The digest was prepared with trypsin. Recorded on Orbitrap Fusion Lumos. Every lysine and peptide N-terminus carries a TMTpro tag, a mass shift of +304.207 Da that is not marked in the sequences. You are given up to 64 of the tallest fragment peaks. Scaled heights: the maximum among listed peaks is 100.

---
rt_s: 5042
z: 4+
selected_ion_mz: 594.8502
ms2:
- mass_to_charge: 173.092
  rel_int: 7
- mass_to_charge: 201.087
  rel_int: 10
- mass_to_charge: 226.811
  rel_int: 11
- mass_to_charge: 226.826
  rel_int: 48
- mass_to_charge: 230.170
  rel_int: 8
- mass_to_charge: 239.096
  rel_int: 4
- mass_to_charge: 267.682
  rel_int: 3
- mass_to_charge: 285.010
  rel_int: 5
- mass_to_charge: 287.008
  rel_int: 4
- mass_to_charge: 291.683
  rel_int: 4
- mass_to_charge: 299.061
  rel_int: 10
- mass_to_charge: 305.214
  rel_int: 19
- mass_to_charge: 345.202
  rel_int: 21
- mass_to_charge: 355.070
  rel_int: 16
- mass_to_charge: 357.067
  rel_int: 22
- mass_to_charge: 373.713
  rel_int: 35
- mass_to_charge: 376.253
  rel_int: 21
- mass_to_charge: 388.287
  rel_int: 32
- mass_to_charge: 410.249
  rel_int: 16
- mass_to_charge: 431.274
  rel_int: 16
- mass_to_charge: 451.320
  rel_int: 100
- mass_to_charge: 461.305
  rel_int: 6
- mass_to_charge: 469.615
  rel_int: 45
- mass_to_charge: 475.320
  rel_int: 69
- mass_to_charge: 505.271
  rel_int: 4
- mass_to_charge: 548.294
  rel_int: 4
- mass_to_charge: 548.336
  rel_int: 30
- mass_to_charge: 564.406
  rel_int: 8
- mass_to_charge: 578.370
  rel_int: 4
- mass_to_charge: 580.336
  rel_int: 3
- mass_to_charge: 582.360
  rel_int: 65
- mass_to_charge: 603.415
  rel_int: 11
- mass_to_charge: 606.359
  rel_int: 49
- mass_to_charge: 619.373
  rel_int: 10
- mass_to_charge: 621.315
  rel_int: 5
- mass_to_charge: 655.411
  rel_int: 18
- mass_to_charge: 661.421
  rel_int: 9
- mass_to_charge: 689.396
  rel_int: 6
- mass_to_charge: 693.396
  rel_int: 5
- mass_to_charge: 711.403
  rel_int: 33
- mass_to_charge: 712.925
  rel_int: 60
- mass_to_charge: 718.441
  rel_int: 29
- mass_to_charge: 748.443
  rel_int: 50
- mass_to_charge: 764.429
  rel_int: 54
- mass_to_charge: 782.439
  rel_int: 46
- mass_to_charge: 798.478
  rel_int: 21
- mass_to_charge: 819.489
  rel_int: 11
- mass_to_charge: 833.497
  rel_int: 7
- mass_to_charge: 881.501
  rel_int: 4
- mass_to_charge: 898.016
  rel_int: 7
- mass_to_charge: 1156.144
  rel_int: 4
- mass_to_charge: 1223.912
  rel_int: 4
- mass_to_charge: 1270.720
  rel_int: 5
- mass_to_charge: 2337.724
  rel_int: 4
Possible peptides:
1. AVMTGLKDAVAEMK: 99%
Mods: only the fixed ones; Formula: C86[13C]21H185N19[15N]6O29S2; Error: -0.9 ppm; Backbone bonds with an ion: 11 of 13
What each peak is:
- 451.320: y1
- 582.360: y2
- 291.683: y2^2+
- 711.403: y3
- 782.439: y4
- 881.501: y5
- 376.253: b1
- 475.320: b2
- 606.359: b3
- 764.429: b5
- 655.411: b7^2+
- 712.925: b8^2+
- 748.443: b9^2+
- 833.497: b11^2+
- 898.016: b12^2+
- 693.396: y3-H2O
- 689.396: b4-H2O
- 578.370: a3
- 173.092: internal-AE-CO
- 201.087: internal-AE
- 548.336: internal-KD
- 603.415: internal-GLK
- 619.373: internal-KDA
- 661.421: internal-LKD
- 718.441: internal-GLKD
- 305.214: intact tag